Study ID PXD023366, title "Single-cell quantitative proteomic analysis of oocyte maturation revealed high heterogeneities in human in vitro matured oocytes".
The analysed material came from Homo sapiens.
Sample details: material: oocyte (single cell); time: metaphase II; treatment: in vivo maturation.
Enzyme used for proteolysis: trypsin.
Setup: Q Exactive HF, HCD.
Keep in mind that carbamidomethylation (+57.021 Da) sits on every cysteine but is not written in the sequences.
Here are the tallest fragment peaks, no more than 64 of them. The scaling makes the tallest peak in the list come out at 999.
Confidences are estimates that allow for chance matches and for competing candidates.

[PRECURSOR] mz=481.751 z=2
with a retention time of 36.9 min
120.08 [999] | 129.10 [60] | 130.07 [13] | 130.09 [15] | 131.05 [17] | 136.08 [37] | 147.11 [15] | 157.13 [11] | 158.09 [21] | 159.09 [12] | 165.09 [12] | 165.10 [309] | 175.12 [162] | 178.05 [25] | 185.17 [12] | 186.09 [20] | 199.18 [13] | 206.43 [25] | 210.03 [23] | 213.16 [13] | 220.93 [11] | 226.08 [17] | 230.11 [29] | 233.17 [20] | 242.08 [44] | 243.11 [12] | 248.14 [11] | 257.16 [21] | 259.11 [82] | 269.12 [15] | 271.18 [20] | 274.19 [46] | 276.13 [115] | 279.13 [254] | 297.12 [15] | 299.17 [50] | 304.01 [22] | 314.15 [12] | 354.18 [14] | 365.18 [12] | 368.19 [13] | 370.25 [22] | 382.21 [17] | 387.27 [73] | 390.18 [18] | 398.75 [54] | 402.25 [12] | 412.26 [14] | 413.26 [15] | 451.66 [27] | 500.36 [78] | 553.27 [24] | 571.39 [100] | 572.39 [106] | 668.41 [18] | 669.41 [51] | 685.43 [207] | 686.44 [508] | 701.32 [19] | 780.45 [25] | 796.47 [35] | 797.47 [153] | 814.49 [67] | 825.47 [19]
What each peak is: y2 279.13, imm Y 136.08, b7-H2O 553.27, b3-H2O 269.12, b4-H2O 368.19
Peptide: QASVGAGIPY
Certainty: toss-up, 40%
Alternatives: none of these - toss-up, 60%
Precursor neutral mass: 961.487 Da